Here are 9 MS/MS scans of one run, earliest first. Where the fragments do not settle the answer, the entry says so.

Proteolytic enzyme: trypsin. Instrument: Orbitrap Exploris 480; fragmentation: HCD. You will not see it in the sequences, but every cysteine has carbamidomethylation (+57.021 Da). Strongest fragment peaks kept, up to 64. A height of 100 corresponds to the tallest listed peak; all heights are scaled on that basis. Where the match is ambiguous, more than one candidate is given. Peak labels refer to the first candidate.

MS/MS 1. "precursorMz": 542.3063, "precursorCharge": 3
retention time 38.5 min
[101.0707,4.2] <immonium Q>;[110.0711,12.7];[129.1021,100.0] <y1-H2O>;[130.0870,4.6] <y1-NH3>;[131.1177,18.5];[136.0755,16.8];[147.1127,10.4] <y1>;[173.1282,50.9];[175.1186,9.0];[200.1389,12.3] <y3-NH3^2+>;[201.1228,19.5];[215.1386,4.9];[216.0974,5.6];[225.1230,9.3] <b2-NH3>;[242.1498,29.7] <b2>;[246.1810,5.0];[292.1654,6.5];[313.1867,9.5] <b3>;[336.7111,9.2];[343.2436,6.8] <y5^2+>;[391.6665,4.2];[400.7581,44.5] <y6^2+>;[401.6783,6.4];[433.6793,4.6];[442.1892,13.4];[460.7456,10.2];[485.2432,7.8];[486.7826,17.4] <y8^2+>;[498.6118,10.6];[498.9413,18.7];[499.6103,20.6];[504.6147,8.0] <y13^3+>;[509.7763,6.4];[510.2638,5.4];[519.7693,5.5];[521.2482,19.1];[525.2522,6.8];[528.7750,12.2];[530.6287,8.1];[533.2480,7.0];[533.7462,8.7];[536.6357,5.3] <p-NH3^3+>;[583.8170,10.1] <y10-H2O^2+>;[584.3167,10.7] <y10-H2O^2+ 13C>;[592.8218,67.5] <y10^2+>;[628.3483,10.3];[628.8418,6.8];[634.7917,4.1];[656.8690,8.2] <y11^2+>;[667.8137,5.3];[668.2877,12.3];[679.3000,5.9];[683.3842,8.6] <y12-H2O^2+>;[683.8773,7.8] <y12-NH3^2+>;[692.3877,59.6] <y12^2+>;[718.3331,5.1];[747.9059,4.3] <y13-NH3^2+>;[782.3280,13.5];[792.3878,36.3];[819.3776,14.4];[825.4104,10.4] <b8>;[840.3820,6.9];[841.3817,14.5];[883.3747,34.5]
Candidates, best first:
- LQAKPN[+0.9840]GDDRLLRK (almost certain)
Error: -5.3 ppm
Intensity explained: 47%
Organism: Bacteroides intestinalis
Precursor neutral mass: 1623.897 Da

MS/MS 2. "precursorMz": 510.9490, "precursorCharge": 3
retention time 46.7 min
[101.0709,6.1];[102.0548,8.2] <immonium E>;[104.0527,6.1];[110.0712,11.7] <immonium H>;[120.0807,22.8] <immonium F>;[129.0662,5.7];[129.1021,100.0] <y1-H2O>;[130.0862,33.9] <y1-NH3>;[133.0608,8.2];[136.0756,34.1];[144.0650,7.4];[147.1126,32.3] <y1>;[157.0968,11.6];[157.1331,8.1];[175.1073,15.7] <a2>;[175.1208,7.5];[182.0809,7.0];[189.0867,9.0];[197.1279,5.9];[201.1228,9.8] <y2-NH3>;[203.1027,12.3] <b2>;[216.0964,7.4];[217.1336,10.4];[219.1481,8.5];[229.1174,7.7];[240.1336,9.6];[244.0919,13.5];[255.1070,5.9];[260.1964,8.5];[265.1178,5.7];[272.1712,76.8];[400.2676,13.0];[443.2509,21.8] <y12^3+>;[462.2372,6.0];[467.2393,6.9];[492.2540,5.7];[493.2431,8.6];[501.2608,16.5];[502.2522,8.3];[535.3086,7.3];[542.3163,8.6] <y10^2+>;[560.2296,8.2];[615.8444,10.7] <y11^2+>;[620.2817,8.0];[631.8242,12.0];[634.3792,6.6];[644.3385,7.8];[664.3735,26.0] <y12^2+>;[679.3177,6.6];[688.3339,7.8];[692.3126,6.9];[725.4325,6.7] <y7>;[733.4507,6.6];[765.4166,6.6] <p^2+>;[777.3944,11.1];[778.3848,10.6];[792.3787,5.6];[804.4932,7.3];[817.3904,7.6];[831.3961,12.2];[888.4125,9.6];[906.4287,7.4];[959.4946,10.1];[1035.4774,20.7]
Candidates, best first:
- TTPFTEKHISLGAK via the M+1 peak (highly likely)
Intensity explained: 39%
Organism: Bacteroides intestinalis
Precursor neutral mass: 1529.825 Da (M+1 peak)

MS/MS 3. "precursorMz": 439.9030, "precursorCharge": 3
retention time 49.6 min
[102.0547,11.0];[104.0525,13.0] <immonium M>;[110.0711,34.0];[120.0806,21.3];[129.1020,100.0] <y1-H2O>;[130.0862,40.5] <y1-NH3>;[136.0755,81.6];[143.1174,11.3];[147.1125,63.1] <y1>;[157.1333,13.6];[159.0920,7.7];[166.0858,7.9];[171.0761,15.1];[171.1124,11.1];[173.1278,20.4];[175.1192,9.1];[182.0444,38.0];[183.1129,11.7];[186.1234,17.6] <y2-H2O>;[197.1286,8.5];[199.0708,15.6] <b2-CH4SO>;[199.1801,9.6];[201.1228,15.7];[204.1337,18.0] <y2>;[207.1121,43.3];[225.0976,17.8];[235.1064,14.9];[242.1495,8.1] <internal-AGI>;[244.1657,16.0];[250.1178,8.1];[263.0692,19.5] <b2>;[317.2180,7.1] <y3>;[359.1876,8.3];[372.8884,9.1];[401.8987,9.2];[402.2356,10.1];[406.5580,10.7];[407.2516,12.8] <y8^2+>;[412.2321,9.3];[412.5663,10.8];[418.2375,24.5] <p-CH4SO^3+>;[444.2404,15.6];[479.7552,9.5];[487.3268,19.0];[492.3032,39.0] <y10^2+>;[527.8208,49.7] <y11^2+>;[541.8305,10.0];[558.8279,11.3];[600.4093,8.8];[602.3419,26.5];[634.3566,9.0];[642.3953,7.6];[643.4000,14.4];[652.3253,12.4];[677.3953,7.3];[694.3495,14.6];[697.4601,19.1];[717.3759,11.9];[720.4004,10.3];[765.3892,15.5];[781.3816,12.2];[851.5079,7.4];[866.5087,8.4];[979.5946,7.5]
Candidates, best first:
- DM[+15.9949]AGIGRPVSLGK via the M+1 peak (almost certain)
Intensity explained: 36%
Precursor neutral mass: 1316.687 Da (M+1 peak)

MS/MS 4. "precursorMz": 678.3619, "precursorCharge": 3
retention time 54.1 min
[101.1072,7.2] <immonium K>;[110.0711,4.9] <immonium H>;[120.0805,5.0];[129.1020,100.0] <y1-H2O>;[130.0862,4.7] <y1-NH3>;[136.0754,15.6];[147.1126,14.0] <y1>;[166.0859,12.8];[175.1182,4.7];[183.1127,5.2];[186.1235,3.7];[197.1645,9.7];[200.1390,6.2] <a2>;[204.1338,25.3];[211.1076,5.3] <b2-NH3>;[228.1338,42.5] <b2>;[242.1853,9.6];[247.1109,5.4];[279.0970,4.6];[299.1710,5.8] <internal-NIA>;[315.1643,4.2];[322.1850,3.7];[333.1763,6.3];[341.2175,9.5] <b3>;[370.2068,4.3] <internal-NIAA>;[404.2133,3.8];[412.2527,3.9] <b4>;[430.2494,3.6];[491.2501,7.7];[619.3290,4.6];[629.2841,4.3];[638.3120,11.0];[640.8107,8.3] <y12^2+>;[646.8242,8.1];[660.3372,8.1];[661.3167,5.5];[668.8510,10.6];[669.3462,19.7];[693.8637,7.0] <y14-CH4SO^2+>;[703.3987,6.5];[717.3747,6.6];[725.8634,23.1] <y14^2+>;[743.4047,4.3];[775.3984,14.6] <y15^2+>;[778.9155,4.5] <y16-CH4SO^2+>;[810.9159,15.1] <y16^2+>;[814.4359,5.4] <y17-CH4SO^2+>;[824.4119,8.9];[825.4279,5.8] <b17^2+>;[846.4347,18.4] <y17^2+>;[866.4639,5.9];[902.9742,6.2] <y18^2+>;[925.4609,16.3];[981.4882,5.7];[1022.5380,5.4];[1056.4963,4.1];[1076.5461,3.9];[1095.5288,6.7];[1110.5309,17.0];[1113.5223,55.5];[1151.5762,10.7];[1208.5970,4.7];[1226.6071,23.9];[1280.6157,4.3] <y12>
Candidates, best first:
- LNIAAVGIGGM[+15.9949]GHTNINHVK via the M+1 peak (highly likely)
Intensity explained: 45%
Precursor neutral mass: 2032.064 Da (M+1 peak)

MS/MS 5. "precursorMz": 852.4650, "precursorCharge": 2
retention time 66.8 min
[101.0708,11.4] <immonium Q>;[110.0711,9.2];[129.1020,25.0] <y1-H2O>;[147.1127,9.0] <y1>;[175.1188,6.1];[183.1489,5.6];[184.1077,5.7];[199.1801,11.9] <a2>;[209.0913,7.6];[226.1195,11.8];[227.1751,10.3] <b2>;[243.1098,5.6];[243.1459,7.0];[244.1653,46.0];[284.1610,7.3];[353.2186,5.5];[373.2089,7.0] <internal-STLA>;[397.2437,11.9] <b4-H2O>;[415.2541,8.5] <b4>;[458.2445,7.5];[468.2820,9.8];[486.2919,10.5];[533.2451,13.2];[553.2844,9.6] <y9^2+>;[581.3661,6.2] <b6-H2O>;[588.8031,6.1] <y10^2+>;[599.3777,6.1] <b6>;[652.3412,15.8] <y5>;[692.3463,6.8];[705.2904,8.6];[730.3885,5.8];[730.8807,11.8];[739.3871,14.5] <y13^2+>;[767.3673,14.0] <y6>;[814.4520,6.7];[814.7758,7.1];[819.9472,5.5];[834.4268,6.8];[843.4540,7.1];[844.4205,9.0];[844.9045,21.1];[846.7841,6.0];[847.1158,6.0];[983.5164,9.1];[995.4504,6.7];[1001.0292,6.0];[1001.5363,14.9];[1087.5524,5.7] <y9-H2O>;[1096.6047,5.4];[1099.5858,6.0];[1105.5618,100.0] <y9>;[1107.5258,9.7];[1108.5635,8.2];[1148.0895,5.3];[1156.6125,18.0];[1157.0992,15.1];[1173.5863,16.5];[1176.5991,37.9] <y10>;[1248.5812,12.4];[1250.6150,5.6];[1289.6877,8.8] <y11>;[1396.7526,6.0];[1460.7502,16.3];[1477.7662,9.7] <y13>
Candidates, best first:
- LLSTLAPLQN[+0.9840]GRYEK (almost certain)
Error: -5.8 ppm
Intensity explained: 43%
Precursor neutral mass: 1702.915 Da

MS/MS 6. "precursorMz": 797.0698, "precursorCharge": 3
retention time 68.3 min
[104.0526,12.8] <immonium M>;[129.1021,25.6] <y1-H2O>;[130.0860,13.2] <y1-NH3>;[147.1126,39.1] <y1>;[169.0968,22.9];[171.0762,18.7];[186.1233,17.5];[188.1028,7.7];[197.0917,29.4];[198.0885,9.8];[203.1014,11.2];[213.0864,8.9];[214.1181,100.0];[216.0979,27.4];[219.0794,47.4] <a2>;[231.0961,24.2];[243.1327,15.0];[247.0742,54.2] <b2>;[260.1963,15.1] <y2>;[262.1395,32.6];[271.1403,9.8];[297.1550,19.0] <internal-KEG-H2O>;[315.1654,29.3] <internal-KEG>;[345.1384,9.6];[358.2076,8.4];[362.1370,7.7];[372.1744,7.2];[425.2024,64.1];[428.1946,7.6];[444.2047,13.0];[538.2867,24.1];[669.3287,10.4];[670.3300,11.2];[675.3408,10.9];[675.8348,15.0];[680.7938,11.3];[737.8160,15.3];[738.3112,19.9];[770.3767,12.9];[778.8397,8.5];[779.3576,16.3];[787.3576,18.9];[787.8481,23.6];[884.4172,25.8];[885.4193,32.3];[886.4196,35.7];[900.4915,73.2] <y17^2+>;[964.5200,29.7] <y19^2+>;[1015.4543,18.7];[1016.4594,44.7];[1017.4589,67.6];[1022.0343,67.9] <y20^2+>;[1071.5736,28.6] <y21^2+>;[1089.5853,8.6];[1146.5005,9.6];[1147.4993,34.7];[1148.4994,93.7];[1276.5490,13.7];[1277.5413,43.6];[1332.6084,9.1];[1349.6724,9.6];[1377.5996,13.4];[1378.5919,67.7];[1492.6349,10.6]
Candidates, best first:
- DMVDGAPSVVKEGLAKDEAESLK via the M+1 peak (highly likely)
Intensity explained: 28%
Precursor neutral mass: 2388.188 Da (M+1 peak)

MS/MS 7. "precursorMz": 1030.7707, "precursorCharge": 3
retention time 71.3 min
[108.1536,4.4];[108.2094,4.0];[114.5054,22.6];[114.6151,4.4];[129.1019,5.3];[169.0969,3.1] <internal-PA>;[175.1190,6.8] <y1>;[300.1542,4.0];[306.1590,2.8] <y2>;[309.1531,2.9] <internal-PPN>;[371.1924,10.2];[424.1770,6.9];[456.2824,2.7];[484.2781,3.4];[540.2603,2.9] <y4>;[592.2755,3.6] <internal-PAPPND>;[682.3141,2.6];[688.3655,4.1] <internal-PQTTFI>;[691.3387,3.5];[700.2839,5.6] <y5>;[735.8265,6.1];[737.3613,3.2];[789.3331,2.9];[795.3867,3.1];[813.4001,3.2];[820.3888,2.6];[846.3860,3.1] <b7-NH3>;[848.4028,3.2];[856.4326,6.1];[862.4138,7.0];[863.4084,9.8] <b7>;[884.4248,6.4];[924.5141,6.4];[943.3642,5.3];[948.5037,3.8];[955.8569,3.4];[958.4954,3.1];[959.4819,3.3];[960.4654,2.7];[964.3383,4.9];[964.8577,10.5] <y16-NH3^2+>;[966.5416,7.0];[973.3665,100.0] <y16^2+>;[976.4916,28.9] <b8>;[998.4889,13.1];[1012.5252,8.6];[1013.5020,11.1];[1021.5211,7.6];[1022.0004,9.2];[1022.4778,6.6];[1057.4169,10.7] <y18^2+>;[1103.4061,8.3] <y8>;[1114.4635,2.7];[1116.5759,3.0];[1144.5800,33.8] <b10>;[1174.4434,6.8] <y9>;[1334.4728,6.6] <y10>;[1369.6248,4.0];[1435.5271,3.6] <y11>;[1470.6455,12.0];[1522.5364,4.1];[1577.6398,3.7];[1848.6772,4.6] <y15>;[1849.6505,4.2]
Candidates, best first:
- KCPQTTFIPAPPNDSTCACNECSFMR via the M+1 peak (almost certain)
Intensity explained: 51%
Organism: Bacteroides intestinalis
Precursor neutral mass: 3089.290 Da (M+1 peak)

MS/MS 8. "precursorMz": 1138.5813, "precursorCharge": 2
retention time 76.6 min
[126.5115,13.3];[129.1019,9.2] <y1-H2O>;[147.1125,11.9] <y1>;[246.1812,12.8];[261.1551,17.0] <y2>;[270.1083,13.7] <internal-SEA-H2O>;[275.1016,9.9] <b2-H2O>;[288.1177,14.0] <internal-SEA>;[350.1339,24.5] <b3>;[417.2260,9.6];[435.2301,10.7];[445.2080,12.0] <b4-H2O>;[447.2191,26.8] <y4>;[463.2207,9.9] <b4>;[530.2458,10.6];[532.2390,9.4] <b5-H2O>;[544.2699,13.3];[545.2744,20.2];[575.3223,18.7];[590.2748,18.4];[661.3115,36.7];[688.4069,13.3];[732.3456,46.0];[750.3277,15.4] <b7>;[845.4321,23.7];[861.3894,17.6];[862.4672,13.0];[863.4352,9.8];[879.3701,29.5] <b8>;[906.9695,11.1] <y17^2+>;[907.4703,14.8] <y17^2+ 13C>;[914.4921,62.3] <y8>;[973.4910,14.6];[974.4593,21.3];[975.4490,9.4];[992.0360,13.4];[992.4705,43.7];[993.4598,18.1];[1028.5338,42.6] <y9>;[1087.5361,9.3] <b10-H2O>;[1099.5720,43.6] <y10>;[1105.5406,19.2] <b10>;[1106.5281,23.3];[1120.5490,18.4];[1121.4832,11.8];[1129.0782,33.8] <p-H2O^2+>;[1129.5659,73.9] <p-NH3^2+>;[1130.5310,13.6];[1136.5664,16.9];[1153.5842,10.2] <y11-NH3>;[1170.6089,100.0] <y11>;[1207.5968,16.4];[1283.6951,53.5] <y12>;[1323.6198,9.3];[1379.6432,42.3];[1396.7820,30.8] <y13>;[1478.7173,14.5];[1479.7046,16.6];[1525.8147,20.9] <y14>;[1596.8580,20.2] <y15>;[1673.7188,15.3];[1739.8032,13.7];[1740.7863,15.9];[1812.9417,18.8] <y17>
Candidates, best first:
- EYGISEAELIAANPELKGENK via the M+1 peak (almost certain)
Intensity explained: 55%
Precursor neutral mass: 2275.148 Da (M+1 peak)

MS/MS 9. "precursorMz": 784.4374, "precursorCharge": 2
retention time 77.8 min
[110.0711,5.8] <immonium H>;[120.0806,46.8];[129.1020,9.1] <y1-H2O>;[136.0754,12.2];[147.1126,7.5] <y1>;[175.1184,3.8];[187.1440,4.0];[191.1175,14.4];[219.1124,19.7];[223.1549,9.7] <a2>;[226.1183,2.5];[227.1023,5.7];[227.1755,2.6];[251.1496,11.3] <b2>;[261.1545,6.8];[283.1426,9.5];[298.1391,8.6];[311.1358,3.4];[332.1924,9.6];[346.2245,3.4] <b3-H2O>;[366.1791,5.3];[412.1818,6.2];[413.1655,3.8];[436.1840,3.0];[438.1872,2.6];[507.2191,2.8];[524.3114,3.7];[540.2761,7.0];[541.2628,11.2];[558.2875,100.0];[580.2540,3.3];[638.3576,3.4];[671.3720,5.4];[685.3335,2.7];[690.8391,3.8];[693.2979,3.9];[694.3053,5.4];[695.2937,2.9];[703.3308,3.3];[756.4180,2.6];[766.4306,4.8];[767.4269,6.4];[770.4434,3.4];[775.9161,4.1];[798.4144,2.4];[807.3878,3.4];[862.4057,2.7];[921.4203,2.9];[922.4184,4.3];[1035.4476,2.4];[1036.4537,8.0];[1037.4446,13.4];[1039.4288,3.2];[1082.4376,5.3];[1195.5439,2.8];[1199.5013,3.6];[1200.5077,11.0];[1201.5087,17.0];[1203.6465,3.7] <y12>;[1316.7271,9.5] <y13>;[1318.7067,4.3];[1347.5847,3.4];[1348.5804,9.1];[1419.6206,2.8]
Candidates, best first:
- HILGEAGLTMANIVK via the M+1 peak (less likely)
Precursor neutral mass: 1566.860 Da (M+1 peak)